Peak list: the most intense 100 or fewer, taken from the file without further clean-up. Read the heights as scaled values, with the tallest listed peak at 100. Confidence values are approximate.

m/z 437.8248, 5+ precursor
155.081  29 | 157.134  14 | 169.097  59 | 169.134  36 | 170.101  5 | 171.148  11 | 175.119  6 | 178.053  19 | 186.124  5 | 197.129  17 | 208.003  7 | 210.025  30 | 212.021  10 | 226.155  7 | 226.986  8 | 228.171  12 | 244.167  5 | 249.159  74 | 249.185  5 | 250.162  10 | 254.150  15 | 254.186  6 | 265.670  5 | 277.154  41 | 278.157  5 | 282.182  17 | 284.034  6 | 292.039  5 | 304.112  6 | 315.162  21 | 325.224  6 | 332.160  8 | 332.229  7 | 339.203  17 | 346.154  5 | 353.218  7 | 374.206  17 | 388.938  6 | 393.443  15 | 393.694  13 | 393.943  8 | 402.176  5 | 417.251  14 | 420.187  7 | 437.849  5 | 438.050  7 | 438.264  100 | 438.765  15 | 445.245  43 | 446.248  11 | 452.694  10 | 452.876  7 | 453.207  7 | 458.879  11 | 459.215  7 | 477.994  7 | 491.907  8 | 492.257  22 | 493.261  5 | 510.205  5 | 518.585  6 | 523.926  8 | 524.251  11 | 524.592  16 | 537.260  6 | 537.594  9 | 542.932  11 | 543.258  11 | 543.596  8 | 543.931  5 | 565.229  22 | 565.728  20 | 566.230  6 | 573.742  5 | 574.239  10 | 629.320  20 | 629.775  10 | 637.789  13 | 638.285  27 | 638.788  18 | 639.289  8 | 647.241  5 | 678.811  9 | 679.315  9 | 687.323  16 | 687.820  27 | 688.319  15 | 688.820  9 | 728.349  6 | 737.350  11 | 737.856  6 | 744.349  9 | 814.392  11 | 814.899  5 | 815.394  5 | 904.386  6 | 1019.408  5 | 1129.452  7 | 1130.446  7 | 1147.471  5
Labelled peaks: y3 332.229 | y4 492.257 | y5 629.320 | y5++ 315.162 | y6 744.349 | y7 904.386 | y7++ 452.694 | y8 1019.408 | y8++ 510.205 | y9 1147.471 | y9++ 574.239 | y10++ 638.285 | y11++ 687.820 | y11+++ 458.879 | y12++ 737.350 | y12+++ 491.907 | y13+++ 524.251 | y14++ 814.392 | y14+++ 543.258 | b2 277.154 | b3 374.206 | b4 445.245 | y9-H2O 1129.452 | y9-H2O++ 565.229 | y10-NH3++ 629.775 | y11-H2O++ 678.811 | y12-H2O++ 728.349 | a2 249.159 | a4 417.251 | internal-GP 155.081 | internal-PA 169.097 | internal-PV-CO 169.134 | internal-GK 186.124 | internal-PV 197.129 | internal-VK 228.171 | internal-GPV 254.150 | internal-LPA 282.182 | internal-PAIG 339.203 | internal-C[+57.0215]GK 346.154 | internal-GPVV 353.218 | internal-PA isotope 170.101 | a2 isotope 250.162 | b2 isotope 278.157 | b4 isotope 446.248 | y11+++ isotope 459.215 | y4 isotope 493.261 | y14+++ isotope 543.596 | y14+++ 2nd isotope 543.931 | y9-H2O++ isotope 565.728 | y9-H2O++ 2nd isotope 566.230 | y10++ isotope 638.788 | y10++ 2nd isotope 639.289 | y11-H2O++ isotope 679.315 | y11++ isotope 688.319 | y11++ 2nd isotope 688.820 | y12++ isotope 737.856 | y14++ isotope 814.899 | y14++ 2nd isotope 815.394 | y9-H2O isotope 1130.446
Proposed sequence: YLPAIGPVVKQDC[+57.0215]N[+0.9840]HC[+57.0215]GKK (99%)
Modifications: carbamidomethylation on C13, deamidation on N14 and carbamidomethylation on C16; Formula: C95H153N27O28S2; Precursor error: +2.6 ppm; Share of listed intensity explained: 65%; Bond coverage: 15 of 18; Stretches of unproven order: Y1-L2, G17-K19

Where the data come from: The proteins had been digested by trypsin. The experiment used Q Exactive as its mass spectrometer.